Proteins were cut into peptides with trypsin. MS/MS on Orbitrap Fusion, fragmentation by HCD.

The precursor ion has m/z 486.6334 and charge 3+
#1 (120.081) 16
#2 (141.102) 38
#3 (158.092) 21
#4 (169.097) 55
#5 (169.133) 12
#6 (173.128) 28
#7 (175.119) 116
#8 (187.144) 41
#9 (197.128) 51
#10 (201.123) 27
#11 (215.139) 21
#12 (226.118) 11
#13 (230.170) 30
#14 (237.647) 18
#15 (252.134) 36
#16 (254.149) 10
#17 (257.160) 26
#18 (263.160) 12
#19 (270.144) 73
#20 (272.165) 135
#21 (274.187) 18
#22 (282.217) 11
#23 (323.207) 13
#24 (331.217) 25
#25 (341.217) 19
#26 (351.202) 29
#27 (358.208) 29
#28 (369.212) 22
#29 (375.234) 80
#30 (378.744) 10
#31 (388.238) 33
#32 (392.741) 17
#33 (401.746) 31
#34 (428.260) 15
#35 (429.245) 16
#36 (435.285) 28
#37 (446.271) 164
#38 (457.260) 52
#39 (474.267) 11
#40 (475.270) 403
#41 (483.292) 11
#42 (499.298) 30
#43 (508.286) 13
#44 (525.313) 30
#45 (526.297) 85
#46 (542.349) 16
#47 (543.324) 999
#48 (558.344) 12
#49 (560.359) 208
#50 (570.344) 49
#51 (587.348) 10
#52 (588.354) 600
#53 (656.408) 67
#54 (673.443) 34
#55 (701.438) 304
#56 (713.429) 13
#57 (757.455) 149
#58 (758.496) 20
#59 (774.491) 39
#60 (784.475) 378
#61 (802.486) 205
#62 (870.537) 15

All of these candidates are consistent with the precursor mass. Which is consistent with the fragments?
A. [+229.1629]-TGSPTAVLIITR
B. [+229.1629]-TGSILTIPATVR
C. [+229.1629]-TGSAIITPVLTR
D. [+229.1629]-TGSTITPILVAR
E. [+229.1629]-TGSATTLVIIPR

Answer: B
b and y ions matched: 4 for A, 15 for B, 4 for C, 4 for D and 4 for E.

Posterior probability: 99%
Marked peaks: {"y1": 175.12, "y2": 274.19, "y3": 375.23, "y4": 446.27, "y5": 543.32, "y5²⁺": 272.17, "y6": 656.41, "y7": 757.46, "y8": 870.54, "b1": 331.22, "b2": 388.24, "b3": 475.27, "b4": 588.35, "b5": 701.44, "b6": 802.49, "y1-NH3": 158.09, "y2-NH3": 257.16, "y3-NH3": 358.21, "y4-H2O": 428.26, "y4-NH3": 429.25, "y5-H2O": 525.31, "y5-NH3": 526.30, "y5-H2O²⁺": 263.16, "b3-H2O": 457.26, "b4-H2O": 570.34, "b6-H2O": 784.48, "a4": 560.36, "a5": 673.44, "a6": 774.49, "internal PA-CO": 141.10, "internal PA": 169.10, "internal SI-CO": 173.13, "internal LT-CO": 187.14, "internal LT-H2O": 197.13, "internal SI": 201.12, "internal LT": 215.14, "internal PAT-H2O": 252.13, "internal PAT": 270.14, "internal PATV": 369.21, "intact tag": 230.17}